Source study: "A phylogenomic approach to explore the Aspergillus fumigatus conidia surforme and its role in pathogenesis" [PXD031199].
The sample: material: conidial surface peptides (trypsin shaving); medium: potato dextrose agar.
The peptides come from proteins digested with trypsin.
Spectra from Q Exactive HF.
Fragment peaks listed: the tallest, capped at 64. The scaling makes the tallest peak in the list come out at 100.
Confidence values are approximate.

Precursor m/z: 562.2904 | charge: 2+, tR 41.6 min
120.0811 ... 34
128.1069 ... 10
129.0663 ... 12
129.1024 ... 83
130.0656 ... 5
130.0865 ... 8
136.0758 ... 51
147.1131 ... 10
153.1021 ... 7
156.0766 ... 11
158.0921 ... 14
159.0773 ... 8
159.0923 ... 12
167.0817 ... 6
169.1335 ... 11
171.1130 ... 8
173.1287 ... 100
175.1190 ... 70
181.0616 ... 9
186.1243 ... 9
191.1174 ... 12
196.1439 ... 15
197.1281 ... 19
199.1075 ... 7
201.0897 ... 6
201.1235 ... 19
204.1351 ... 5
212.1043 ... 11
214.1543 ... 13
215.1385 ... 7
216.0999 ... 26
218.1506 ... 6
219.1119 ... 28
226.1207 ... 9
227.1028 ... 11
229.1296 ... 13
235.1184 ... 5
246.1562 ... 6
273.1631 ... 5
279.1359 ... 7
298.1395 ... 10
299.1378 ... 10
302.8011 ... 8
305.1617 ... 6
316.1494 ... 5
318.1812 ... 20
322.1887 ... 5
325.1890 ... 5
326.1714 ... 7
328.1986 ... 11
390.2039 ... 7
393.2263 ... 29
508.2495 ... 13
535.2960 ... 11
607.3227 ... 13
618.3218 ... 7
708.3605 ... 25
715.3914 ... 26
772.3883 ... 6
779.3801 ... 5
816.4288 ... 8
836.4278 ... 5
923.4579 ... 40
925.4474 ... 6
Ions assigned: immonium F at 120.0811, y1-NH3 at 158.0921, a2 at 173.1287, y1 at 175.1190, b2 at 201.1235, internal TVD-H2O at 298.1395, y2-NH3 at 305.1617, internal TVD at 316.1494, y2 at 322.1887, y3 at 393.2263, y4 at 508.2495, y5 at 607.3227, y6 at 708.3605, y7 at 836.4278, y8 at 923.4579
Best match: TVSQTVDAFR
Chance of being right: 99%
Mods: none | Calculated mass: 1122.5669 Da | Intensity explained: 39% | Backbone bonds with an ion: 8 of 9 | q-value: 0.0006 | Measured neutral mass: 1122.566 Da | Termini: one end was not made by the enzyme | Stretches of unproven order: T1-V2